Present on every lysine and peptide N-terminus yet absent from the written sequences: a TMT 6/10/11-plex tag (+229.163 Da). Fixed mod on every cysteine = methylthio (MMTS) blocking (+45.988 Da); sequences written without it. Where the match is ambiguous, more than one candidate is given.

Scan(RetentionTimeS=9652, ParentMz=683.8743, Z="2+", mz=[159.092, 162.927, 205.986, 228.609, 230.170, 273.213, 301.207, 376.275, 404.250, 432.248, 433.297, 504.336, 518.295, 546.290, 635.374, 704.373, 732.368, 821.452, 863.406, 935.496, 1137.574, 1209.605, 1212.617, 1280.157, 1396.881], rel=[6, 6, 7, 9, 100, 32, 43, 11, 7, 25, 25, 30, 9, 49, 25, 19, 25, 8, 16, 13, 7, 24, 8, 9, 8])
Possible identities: {"AMNWMAGK": "firm, 99%"}
Modified residues: only the fixed ones | Chemical formula: C55[13C]8H101N13[15N]2O14S2 | Backbone bonds with an ion: 7 of 7 | Species: Oryctolagus cuniculus
Ions assigned:
* 230.170 = whole tag
* 546.290 = b3
* 301.207 = b1
* 273.213 = a1
* 504.336 = y3
* 635.374 = y4
* 433.297 = y2
* 732.368 = b4
* 432.248 = b2
* 704.373 = a4
* 863.406 = b5
* 935.496 = y6
* 376.275 = y1
* 518.295 = a3
* 821.452 = y5
* 404.250 = a2
* 159.092 = imm. W

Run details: The sample was obtained from Oryctolagus cuniculus. Recorded for this sample: strain: New Zealand White; material: left ventricular myocardium; tmt channels: daunorubicin-treated and saline control, 3 animals each. The digest was prepared with trypsin. MS2 spectra: HCD, acquired on Q Exactive.